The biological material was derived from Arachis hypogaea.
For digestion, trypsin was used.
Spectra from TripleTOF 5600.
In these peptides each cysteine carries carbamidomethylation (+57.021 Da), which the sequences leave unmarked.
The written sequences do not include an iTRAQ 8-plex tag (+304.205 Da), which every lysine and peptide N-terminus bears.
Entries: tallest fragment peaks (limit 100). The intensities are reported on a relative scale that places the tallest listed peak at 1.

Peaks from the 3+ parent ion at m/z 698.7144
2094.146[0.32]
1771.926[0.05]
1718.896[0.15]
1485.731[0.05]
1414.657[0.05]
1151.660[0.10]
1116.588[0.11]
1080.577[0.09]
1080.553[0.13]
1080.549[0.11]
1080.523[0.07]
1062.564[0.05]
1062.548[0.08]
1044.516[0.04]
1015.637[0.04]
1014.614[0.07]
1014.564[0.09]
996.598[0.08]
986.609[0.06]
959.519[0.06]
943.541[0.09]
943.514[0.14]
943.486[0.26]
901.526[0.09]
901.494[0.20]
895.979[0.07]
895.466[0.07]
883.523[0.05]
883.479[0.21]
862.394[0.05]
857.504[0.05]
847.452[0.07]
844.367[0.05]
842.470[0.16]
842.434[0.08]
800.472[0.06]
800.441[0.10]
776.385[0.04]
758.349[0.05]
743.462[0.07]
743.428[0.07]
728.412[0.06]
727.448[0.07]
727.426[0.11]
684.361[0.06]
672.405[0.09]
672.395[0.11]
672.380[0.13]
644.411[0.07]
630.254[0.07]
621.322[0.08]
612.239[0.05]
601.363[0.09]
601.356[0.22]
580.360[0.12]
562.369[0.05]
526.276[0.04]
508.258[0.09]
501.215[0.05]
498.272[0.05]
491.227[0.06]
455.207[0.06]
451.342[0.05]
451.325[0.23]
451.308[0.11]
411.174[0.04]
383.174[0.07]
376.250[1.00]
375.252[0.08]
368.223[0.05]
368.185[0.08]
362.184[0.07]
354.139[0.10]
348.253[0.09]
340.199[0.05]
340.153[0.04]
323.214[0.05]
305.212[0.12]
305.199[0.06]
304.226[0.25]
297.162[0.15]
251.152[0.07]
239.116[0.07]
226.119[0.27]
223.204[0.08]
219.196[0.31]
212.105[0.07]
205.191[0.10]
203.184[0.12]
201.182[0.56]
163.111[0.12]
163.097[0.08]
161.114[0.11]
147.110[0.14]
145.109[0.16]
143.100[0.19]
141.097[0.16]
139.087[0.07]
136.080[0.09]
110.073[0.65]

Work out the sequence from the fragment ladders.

Precursor m/z 698.7144 at 3+ works out to 2093.121 Da neutral mass.

Series: y; read from: C-terminus; start: water plus a proton (19.018):
y1 451.325: +432.307 = K(+304.21)
y2 580.360: +129.035 = E
y3 727.426: +147.066 = F
y4 842.470: +115.044 = D
y5 943.514: +101.044 = T
y6 1080.553: +137.039 = H
y(n) 1718.896: +638.343 = residues left unassigned
Remainder from the last y ion to MH+: 375.23 = A with the terminal +304.21

We read the b series from the N-terminus, starting from a proton (1.007):
b1 376.250: +375.243 = A with the terminal +304.21
b3 601.363: +225.113 = possibly P + Q
b4 672.395: +71.032 = A
b5 743.428: +71.033 = A
b7 901.494: +158.066 = possibly A + S, or G + T

Joining the ladders at b 901.494 and y 1080.553: 113.09 = L/I

These steps get as far as A[225.113]AA[158.066]LHTDFEK, leaving the gaps open. I and L are not distinguished.

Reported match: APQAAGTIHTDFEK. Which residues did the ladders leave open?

225.113 Da is PQ, whose residues add up to 225.111.
158.066 Da is GT, whose residues add up to 158.069.
The peptide's calculated mass is 2093.137 Da.

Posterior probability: 99%
Fragment annotation:
110.073  immonium H
305.212  intact tag
348.253  a1
354.139  int HTD
376.250  b1
451.325  y1
580.360  y2
601.363  b3
672.395  b4
684.361  b11 2+
727.426  y3
743.428  b5
800.472  b6
842.470  y4
883.479  b7-H2O
901.494  b7
943.514  y5
996.598  b8-H2O
1062.548  y6-H2O
1080.553  y6
1151.660  b9
1718.896  y13
2094.146  p